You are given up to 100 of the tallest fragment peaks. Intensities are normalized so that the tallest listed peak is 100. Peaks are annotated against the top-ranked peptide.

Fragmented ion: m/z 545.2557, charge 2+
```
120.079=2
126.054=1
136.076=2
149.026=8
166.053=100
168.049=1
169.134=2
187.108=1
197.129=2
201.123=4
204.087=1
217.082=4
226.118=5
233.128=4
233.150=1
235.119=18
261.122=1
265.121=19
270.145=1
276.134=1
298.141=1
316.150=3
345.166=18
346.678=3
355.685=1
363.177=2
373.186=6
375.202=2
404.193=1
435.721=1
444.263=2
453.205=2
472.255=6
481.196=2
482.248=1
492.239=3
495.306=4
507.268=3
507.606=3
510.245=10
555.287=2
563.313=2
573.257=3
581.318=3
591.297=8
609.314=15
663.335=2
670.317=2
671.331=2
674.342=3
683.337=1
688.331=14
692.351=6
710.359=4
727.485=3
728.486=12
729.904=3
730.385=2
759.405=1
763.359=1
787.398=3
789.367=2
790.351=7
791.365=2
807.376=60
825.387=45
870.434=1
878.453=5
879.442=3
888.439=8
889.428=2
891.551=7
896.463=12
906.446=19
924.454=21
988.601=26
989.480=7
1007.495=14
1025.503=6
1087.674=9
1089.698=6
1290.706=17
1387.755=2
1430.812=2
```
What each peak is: immonium F = 120.079, y1 = 166.053, y2-CH4SO = 201.123, int. TD = 217.082, int. PQ = 226.118, b2 = 235.119, y2 = 265.121, int. QF = 276.134, y3-CH4SO = 316.150, b3-H2O = 345.166, b6-H2O^2 = 346.678, b6^2 = 355.685, b3 = 363.177, int. PQF = 373.186, int. QFV = 375.202, b7-H2O^2 = 404.193, int. PQFV = 472.255, y4 = 481.196, a4 = 482.248, b4-H2O = 492.239, b4 = 510.245, a5 = 581.318, b5 = 609.314, y6-CH4SO = 663.335, int. PQFVTD = 688.331, b6-H2O = 692.351, b6 = 710.359, b7-H2O = 807.376, b7 = 825.387, y8-CH4SO = 888.439, a8 = 896.463, b8-H2O = 906.446, b8 = 924.454
Best match: HPQFVTDVM[Oxidation]
Conf.: near certain, 99%
Lower-ranked matches: none
Modifications: oxidation on M9; Chemical formula: C48H72N12O15S; Theoretical neutral mass: 1088.4961 Da; Share of listed intensity explained: 67%; Cleavages seen: 7 of 8; Organism: Homo sapiens; Stretches of unproven order: H1-P2

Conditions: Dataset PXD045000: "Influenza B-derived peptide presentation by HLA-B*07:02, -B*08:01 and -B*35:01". Source species: Homo sapiens. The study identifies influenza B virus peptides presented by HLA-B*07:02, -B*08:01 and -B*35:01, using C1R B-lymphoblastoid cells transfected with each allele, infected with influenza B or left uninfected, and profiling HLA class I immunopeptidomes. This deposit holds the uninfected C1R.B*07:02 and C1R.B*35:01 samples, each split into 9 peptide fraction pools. Experimental condition: strain: C1R.B*07:02; material: B-lymphoblastoid cells; genotype: transfected with HLA-B*07:02; treatment: uninfected; extract: HLA class I peptides immunopurified with W6/32 antibody; fraction: pool 8. The analysis was done without digesting the sample with a protease. Spectra were acquired on Q Exactive.